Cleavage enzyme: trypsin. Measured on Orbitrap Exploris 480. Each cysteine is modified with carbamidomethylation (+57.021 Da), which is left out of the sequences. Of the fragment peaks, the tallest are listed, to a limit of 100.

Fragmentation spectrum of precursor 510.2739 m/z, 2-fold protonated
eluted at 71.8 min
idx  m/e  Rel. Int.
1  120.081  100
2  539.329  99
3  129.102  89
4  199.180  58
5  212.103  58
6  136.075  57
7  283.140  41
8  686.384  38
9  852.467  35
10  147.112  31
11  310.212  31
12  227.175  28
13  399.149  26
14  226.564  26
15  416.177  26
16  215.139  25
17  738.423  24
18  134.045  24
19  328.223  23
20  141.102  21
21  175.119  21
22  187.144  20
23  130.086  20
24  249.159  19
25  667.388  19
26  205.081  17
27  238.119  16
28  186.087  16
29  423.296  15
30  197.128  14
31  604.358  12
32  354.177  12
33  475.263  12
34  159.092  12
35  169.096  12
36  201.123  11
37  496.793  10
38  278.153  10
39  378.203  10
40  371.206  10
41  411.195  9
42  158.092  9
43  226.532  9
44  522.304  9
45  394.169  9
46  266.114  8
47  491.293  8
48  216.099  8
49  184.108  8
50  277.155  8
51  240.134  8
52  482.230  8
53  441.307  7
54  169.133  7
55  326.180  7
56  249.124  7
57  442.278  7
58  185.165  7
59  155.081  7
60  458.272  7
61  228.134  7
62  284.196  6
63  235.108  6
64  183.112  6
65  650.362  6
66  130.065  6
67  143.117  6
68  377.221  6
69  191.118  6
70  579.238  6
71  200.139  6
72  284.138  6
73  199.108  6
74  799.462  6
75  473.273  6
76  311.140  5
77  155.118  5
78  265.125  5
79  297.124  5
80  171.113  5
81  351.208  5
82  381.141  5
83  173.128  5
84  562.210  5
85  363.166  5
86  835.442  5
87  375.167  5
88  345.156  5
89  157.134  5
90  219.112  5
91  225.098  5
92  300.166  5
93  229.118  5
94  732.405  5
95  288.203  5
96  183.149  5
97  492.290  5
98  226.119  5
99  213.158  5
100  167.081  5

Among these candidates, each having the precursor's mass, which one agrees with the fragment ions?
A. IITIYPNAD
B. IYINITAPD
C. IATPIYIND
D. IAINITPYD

The answer is IITIYPNAD, option A.

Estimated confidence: 99%
Fragment assignments:
134.05 y_1+
136.08 Imm-Y
199.18 a_2+
205.08 y_2+
227.18 b_2+
283.14 int. PNA
310.21 b_3-H2O+
328.22 b_3+
375.17 int. YPN
378.20 int. TIY
399.15 y_4-NH3+
416.18 y_4+
423.30 b_4-H2O+
441.31 b_4+
562.21 y_5-NH3+
579.24 y_5+